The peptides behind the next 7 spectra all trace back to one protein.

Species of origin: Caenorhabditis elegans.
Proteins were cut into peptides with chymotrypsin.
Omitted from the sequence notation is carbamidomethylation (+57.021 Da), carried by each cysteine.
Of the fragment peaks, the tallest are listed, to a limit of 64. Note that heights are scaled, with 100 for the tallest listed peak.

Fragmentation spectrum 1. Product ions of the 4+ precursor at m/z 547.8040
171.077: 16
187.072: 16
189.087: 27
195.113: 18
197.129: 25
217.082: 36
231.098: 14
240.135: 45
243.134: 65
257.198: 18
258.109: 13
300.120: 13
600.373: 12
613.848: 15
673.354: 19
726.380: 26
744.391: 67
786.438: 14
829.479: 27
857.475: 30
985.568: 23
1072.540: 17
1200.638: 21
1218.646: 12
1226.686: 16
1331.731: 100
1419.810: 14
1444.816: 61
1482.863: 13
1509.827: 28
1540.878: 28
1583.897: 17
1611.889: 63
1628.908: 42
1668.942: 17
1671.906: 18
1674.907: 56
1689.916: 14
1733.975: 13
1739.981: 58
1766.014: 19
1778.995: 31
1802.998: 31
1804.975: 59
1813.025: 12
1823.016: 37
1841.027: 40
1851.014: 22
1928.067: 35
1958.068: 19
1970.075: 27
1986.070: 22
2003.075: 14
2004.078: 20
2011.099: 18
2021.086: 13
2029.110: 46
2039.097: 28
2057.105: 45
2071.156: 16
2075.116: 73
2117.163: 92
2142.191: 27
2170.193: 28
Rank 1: AGEKKTEIKQVRNEKTSEL
How sure: 0.99
Runners-up: none found
Peaks accounted for: 1331.731: y11 | 1444.816: y12 | 1674.907: y14 | 1802.998: y15 | 2117.163: y18 | 258.109: b3 | 744.391: b7 | 857.475: b8 | 985.568: b9 | 1611.889: b14 | 1739.981: b15 | 1841.027: b16 | 1928.067: b17 | 2057.105: b18 | 243.134: y2-H2O | 726.380: b7-H2O | 1823.016: b16-H2O | 2039.097: b18-H2O | 829.479: a8 | 1583.897: a14 | 1813.025: a16 | 2029.110: a18 | 171.077: TS-H2O internal | 187.072: GE internal | 189.087: TS internal | 217.082: SE internal | 231.098: TE internal | 257.198: KK internal

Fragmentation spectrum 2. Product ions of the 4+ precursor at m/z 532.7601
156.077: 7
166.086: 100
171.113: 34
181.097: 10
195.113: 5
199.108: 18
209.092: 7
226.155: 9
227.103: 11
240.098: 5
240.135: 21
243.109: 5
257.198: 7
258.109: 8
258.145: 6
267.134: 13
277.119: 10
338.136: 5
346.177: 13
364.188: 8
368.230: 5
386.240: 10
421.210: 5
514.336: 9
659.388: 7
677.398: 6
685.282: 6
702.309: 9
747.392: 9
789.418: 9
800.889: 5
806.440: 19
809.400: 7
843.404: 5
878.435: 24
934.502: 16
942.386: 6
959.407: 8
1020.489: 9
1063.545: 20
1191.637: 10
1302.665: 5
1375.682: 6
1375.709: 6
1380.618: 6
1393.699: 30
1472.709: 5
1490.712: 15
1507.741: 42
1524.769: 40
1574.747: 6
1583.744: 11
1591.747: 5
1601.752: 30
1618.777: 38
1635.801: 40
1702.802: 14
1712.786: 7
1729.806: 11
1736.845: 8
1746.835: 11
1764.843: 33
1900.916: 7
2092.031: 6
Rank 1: KKEKYEGAEKSDNQEPTF
How sure: 0.99
Runners-up: none found
Peaks accounted for: 166.086: y1 | 267.134: y2 | 364.188: y3 | 257.198: b2 | 386.240: b3 | 514.336: b4 | 677.398: b5 | 806.440: b6 | 934.502: b8 | 1063.545: b9 | 1191.637: b10 | 1393.699: b12 | 1507.741: b13 | 1635.801: b14 | 1764.843: b15 | 346.177: y3-H2O | 368.230: b3-H2O | 659.388: b5-H2O | 789.418: b6-NH3 | 1375.682: b12-H2O | 1490.712: b13-NH3 | 1618.777: b14-NH3 | 809.400: b14-H2O²⁺ | 1746.835: b15-H2O | 1736.845: a15 | 171.113: PT-CO internal | 181.097: PT-H2O internal | 199.108: PT internal | 209.092: EP-H2O internal | 227.103: EP internal | 240.098: QE-H2O internal | 240.135: KE-H2O internal | 243.109: NQ internal | 258.109: QE internal | 258.145: KE internal | 421.210: EKY internal

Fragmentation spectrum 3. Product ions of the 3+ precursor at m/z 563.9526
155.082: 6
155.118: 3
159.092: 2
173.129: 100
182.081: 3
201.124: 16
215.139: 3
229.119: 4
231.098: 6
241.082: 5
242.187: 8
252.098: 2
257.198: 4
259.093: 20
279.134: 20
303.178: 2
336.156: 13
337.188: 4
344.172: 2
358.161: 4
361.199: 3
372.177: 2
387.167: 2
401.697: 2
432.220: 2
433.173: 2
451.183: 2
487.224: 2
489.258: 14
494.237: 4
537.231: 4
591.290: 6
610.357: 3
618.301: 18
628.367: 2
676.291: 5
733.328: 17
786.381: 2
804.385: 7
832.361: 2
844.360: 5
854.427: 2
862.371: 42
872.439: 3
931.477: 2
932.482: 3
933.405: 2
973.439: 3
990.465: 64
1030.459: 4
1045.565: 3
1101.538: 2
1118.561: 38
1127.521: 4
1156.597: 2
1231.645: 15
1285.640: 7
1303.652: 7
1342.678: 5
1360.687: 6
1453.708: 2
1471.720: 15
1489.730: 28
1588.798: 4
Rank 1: TVEEIKKEDEQRW
How sure: 0.99
Runners-up: none found
Peaks accounted for: 361.199: y2 | 489.258: y3 | 618.301: y4 | 733.328: y5 | 862.371: y6 | 990.465: y7 | 1118.561: y8 | 1231.645: y9 | 1360.687: y10 | 1489.730: y11 | 1588.798: y12 | 201.124: b2 | 344.172: y2-NH3 | 358.161: y5-H2O²⁺ | 844.360: y6-H2O | 973.439: y7-NH3 | 487.224: y7-NH3²⁺ | 1101.538: y8-NH3 | 1342.678: y10-H2O | 1471.720: y11-H2O | 173.129: a2 | 229.119: VE internal | 231.098: EE-CO internal | 241.082: EE-H2O internal | 242.187: IK internal | 257.198: KK internal | 259.093: EE internal | 372.177: EEI internal | 159.092: imm W

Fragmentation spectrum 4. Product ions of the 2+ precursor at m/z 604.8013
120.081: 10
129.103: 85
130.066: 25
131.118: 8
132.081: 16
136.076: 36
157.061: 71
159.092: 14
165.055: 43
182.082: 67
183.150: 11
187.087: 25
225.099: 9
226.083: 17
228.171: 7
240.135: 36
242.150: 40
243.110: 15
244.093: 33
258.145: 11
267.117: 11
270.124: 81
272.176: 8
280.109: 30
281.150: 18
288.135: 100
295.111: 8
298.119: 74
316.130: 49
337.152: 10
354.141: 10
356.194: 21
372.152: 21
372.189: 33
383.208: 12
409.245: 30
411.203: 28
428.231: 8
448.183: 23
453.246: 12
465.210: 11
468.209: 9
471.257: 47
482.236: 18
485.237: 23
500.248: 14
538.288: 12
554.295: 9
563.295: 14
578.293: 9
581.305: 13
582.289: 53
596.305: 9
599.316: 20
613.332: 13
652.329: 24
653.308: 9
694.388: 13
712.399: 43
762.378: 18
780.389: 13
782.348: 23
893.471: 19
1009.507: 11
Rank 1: EWLQNEKVY
How sure: 0.99
Runners-up: none found
Peaks accounted for: 182.082: y1 | 281.150: y2 | 409.245: y3 | 538.288: y4 | 652.329: y5 | 780.389: y6 | 893.471: y7 | 316.130: b2 | 762.378: y6-H2O | 298.119: b2-H2O | 411.203: b3-H2O | 653.308: b5-H2O | 782.348: b6-H2O | 1009.507: b8-H2O | 288.135: a2 | 354.141: QNE-H2O internal | 356.194: LQN internal | 372.152: QNE internal | 372.189: NEK internal | 428.231: WLQ internal | 471.257: NEKV internal | 485.237: LQNE internal | 500.248: QNEK internal | 136.076: imm Y | 159.092: imm W

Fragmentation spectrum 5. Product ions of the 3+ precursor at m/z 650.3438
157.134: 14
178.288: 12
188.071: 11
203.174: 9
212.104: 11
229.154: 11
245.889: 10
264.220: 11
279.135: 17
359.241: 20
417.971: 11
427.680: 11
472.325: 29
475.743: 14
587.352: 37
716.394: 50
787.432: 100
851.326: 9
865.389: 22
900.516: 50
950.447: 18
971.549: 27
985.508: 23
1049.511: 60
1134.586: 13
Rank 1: VDM(ox)RYPSLAIAEDIARL
How sure: 0.99
Runners-up: none found
Peaks accounted for: 359.241: y3 | 472.325: y4 | 587.352: y5 | 716.394: y6 | 787.432: y7 | 900.516: y8 | 971.549: y9 | 865.389: b7 | 1049.511: b9 | 985.508: b9-CH4SO

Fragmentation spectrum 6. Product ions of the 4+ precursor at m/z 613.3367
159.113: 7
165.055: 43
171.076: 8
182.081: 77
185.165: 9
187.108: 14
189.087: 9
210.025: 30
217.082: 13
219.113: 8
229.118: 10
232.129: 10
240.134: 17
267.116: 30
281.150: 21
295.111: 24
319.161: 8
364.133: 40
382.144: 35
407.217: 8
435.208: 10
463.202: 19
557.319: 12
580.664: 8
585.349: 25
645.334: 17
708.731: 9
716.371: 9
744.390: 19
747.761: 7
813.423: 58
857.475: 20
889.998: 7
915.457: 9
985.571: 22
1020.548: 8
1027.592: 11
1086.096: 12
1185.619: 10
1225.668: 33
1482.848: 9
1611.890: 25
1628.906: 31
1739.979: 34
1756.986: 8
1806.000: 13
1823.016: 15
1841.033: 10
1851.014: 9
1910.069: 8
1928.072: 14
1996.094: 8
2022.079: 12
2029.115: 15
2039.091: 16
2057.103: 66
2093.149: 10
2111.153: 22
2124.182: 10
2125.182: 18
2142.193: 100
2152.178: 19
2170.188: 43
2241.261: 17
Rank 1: AGEKKTEIKQVRNEKTSELVY
How sure: 0.99
Runners-up: none found
Peaks accounted for: 182.081: y1 | 281.150: y2 | 744.390: b7 | 857.475: b8 | 985.571: b9 | 557.319: b10²⁺ | 1482.848: b13 | 1611.890: b14 | 1739.979: b15 | 580.664: b15³⁺ | 1841.033: b16 | 1928.072: b17 | 2057.103: b18 | 2170.188: b19 | 1823.016: b16-H2O | 2039.091: b18-H2O | 1020.548: b18-NH3²⁺ | 2152.178: b19-H2O | 2029.115: a18 | 2142.193: a19 | 1225.668: parent²⁺

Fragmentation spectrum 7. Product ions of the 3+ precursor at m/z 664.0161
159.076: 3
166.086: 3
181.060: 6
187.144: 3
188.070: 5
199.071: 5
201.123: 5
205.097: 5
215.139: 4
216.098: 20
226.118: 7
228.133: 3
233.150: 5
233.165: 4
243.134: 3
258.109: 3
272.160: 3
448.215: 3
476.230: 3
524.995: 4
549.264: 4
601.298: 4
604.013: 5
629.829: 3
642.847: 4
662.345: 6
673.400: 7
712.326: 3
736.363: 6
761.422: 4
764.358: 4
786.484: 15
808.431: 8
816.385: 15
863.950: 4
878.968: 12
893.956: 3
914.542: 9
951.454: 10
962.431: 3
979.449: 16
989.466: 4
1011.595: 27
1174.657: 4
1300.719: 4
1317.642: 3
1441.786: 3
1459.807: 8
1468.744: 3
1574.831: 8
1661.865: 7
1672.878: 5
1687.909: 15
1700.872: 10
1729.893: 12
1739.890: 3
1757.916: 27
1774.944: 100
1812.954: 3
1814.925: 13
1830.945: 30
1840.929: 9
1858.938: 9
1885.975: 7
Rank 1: SQSLDREYPQIRVQGTL
How sure: 0.99
Runners-up: none found
Peaks accounted for: 233.150: y2 | 673.400: y6 | 786.484: y7 | 914.542: y8 | 1011.595: y9 | 1174.657: y10 | 1459.807: y12 | 1574.831: y13 | 1687.909: y14 | 1774.944: y15 | 216.098: b2 | 816.385: b7 | 979.449: b8 | 1317.642: b11 | 1700.872: b14 | 1858.938: b16 | 215.139: y2-H2O | 272.160: y3-H2O | 1441.786: y12-H2O | 878.968: y15-H2O²⁺ | 1885.975: y16-NH3 | 199.071: b2-NH3 | 1739.890: b15-H2O | 1840.929: b16-H2O | 951.454: a8 | 1672.878: a14 | 1830.945: a16 | 159.076: GT internal | 201.123: SL internal | 226.118: PQ internal | 228.133: VQ internal

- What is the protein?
  Vitellogenin-6 (vit-6, P18948).